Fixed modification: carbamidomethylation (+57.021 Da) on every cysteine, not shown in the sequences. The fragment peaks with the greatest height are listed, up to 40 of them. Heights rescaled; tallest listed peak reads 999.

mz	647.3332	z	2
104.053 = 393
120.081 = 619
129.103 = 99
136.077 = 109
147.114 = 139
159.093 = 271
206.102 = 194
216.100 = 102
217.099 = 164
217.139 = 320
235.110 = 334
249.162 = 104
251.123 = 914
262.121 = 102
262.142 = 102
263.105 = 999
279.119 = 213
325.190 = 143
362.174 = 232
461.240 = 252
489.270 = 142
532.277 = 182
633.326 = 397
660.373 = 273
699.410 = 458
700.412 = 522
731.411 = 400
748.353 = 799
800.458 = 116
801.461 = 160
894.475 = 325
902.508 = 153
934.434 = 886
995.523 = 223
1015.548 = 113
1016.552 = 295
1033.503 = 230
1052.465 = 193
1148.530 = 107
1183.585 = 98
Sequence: MFNTTPINIDK (prob. 0.99)
Precursor error: +6.5 ppm
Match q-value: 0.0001
Taxon: Saccharomyces cerevisiae
Precursor neutral mass: 1292.652 Da
Order not fixed by the main ion series: M1-F2, N3-T4, P6-I7, N8-I9
Fragment annotation: 147.114 [y1]; 262.142 [y2]; 489.270 [y4]; 699.410 [y6]; 800.458 [y7]; 1015.548 [y9]; 279.119 [b2]; 129.103 [y1-H2O]; 251.123 [a2]; 325.190 [int PIN]; 104.053 [imm M]; 120.081 [imm F]

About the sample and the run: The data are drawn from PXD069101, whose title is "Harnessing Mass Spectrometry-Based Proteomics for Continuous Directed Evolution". Species of origin: Saccharomyces cerevisiae. The sample: method: nano C18 LC, Orbitrap Fusion DDA, label-free. Digested with trypsin. Acquired with HCD fragmentation.